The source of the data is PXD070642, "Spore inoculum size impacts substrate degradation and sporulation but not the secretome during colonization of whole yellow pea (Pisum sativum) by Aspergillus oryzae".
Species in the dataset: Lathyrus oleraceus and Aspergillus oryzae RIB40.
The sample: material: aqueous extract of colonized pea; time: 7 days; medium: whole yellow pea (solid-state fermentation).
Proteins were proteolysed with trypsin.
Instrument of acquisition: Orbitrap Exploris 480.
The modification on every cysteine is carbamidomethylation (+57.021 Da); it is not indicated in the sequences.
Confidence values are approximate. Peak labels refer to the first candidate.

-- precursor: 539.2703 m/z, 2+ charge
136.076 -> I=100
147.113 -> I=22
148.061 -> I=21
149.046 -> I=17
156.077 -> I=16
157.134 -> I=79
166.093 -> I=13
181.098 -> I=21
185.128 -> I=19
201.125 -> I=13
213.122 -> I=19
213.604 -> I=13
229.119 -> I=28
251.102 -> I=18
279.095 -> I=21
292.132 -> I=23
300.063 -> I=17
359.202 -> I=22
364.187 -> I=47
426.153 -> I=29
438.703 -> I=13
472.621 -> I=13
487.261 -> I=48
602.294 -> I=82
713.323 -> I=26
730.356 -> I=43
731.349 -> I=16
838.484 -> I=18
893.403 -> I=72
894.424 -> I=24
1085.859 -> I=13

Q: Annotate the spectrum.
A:
| m/z | ion |
|---|---|
| 359.202 | y3 |
| 487.261 | y5 |
| 602.294 | y6 |
| 730.356 | y7 |
| 893.403 | y8 |
| 185.128 | b2 |
| 713.323 | y7-NH3 |
| 438.703 | y8-NH3++ |
| 157.134 | a2 |
| 136.076 | Y immonium |

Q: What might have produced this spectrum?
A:
#1 AIYQDGAPSR (0.99)

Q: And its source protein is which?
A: DNA, SC012 (AO090012000038, Q2UDT4, Aspergillus oryzae), residues 37 to 46.